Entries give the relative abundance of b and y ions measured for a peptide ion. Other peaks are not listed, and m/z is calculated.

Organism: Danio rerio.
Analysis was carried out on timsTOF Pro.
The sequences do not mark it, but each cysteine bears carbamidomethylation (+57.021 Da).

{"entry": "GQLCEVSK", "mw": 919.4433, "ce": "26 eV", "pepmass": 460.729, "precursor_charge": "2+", "masses": [234.145, 333.213, 462.256, 622.286, 735.371], "heights": [100, 54, 71, 81, 59], "assignment": ["y2+", "y3+", "y4+", "y5+", "y6+"]}

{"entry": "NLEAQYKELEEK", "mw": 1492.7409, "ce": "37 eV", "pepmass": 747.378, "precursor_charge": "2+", "masses": [228.134, 276.155, 357.177, 405.198, 428.214, 518.282, 556.273, 647.325, 719.336, 775.420, 938.483, 976.473, 1066.542, 1089.557, 1137.579, 1266.621], "heights": [31, 24, 74, 59, 100, 57, 31, 86, 44, 59, 37, 18, 10, 45, 69, 9], "assignment": ["b2+", "y2+", "b3+", "y3+", "b4+", "y4+", "b5+", "y5+", "b6+", "y6+", "y7+", "b8+", "y8+", "b9+", "y9+", "y10+"]}

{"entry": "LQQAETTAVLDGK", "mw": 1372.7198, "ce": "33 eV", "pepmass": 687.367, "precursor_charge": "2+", "masses": [242.150, 319.161, 370.208, 432.245, 441.246, 531.314, 602.351, 703.398, 804.446, 933.489, 1004.526, 1132.584], "heights": [49, 100, 34, 99, 33, 33, 17, 14, 46, 16, 60, 47], "assignment": ["b2+", "y3+", "b3+", "y4+", "b4+", "y5+", "y6+", "y7+", "y8+", "y9+", "y10+", "y11+"]}

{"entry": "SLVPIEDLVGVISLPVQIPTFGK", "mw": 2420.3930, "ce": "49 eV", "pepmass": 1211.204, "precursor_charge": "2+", "masses": [201.123, 300.192, 351.203, 397.245, 510.329, 549.303, 639.371, 662.387, 754.398, 790.446, 867.482, 889.514, 966.551, 986.567, 1023.572, 1099.651, 1122.641, 1186.683, 1235.725, 1455.857], "heights": [73, 68, 22, 19, 66, 85, 51, 19, 39, 100, 37, 36, 17, 81, 64, 34, 39, 19, 15, 19], "assignment": ["b2+", "b3+", "y3+", "b4+", "b5+", "y5+", "b6+", "y6+", "b7+", "y7+", "b8+", "y8+", "b9+", "y9+", "b10+", "y10+", "b11+", "y11+", "b12+", "y14+"]}

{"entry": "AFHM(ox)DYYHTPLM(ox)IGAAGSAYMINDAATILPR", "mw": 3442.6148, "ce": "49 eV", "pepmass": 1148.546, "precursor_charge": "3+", "masses": [272.172, 356.172, 385.256, 498.340, 503.207, 542.311, 591.737, 599.388, 607.832, 618.234, 670.425, 696.806, 741.462, 768.398, 770.323, 781.297, 826.865, 832.427, 855.376, 856.489, 890.895, 926.413, 944.361, 952.999, 954.924, 970.532, 998.440, 1033.959, 1083.616, 1115.490, 1131.585, 1181.010, 1182.109, 1182.467, 1214.656, 1237.552, 1352.087, 1377.719, 1530.190, 1535.789, 1586.732], "heights": [37, 38, 100, 35, 9, 31, 19, 34, 36, 58, 31, 7, 23, 29, 74, 18, 8, 19, 60, 28, 44, 7, 16, 22, 16, 43, 16, 32, 31, 56, 14, 31, 32, 7, 7, 37, 33, 7, 9, 14, 35], "assignment": ["y2+", "b3+", "y3+", "y4+", "b4+", "y10++", "b9++", "y5+", "y11++", "b5+", "y6+", "b11++", "y7+", "y14++", "b12++", "b6+", "b13++", "y16++", "b14++", "y8+", "b15++", "b16++", "b7+", "y19++", "b17++", "y9+", "b18++", "b19++", "y10+", "b20++", "y22++", "b21++", "y23++", "b9+", "y11+", "b22++", "b24++", "y12+", "b28++", "y14+", "b29++"]}

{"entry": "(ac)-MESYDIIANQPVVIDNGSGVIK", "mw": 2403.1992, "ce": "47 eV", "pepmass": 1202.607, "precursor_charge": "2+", "masses": [260.197, 303.101, 390.133, 416.287, 503.319, 553.196, 560.340, 668.223, 674.383, 781.307, 789.410, 894.391, 902.494, 965.428, 1001.563, 1079.471, 1100.631, 1197.684, 1207.530, 1325.742, 1403.651, 1439.785, 1502.720, 1510.822, 1623.906], "heights": [19, 17, 20, 22, 16, 16, 20, 56, 25, 100, 49, 39, 30, 18, 14, 20, 17, 22, 9, 4, 5, 11, 7, 6, 5], "assignment": ["y2+", "b2+", "b3+", "y4+", "y5+", "b4+", "y6+", "b5+", "y7+", "b6+", "y8+", "b7+", "y9+", "b8+", "y10+", "b9+", "y11+", "y12+", "b10+", "y13+", "b12+", "y14+", "b13+", "y15+", "y16+"]}

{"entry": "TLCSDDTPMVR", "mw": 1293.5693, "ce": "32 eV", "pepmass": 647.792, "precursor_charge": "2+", "masses": [215.139, 375.170, 405.228, 462.202, 502.281, 577.229, 603.328, 692.256, 718.355, 793.303, 833.382, 920.414, 1080.445, 1193.529], "heights": [28, 25, 19, 5, 100, 6, 76, 10, 28, 14, 41, 52, 41, 9], "assignment": ["b2+", "b3+", "y3+", "b4+", "y4+", "b5+", "y5+", "b6+", "y6+", "b7+", "y7+", "y8+", "y9+", "y10+"]}

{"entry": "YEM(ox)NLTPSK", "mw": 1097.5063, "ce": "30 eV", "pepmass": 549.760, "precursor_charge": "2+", "masses": [234.145, 293.113, 331.198, 432.245, 440.149, 545.329, 554.192, 659.372, 667.276, 768.323, 806.408, 935.450, 952.408], "heights": [9, 21, 100, 38, 14, 3, 10, 6, 4, 7, 13, 13, 5], "assignment": ["y2+", "b2+", "y3+", "y4+", "b3+", "y5+", "b4+", "y6+", "b5+", "b6+", "y7+", "y8+", "b8+"]}

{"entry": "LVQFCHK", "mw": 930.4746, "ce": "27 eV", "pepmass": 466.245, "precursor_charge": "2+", "masses": [284.172, 341.218, 444.202, 488.287, 591.271, 648.317, 719.329, 785.376, 818.398], "heights": [47, 11, 88, 22, 39, 15, 100, 4, 45], "assignment": ["y2+", "b3+", "y3+", "b4+", "y4+", "b5+", "y5+", "b6+", "y6+"]}

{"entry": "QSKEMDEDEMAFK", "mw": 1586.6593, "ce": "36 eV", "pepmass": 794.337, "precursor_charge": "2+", "masses": [294.181, 365.218, 473.235, 496.259, 604.276, 625.301, 719.303, 740.328, 963.372, 984.398, 1115.438], "heights": [56, 28, 12, 100, 65, 17, 58, 28, 27, 69, 15], "assignment": ["y2+", "y3+", "b4+", "y4+", "b5+", "y5+", "b6+", "y6+", "b8+", "y8+", "y9+"]}

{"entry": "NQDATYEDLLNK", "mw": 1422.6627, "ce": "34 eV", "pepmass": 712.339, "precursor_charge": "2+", "masses": [243.109, 261.156, 358.136, 374.240, 429.173, 487.324, 530.221, 602.351, 693.284, 731.393, 822.326, 894.457, 995.504, 1050.438, 1066.542, 1181.568], "heights": [75, 23, 100, 59, 32, 24, 20, 22, 9, 46, 45, 47, 23, 10, 22, 24], "assignment": ["b2+", "y2+", "b3+", "y3+", "b4+", "y4+", "b5+", "y5+", "b6+", "y6+", "b7+", "y7+", "y8+", "b9+", "y9+", "y10+"]}

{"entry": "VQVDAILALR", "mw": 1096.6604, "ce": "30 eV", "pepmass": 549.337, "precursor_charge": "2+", "masses": [175.119, 228.134, 288.203, 327.203, 359.240, 442.230, 472.324, 513.267, 585.408, 626.351, 656.445, 739.435, 771.472, 810.472, 870.541, 998.599], "heights": [1, 7, 1, 1, 8, 2, 26, 2, 12, 1, 38, 1, 72, 1, 100, 7], "assignment": ["y1+", "b2+", "y2+", "b3+", "y3+", "b4+", "y4+", "b5+", "y5+", "b6+", "y6+", "b7+", "y7+", "b8+", "y8+", "y9+"]}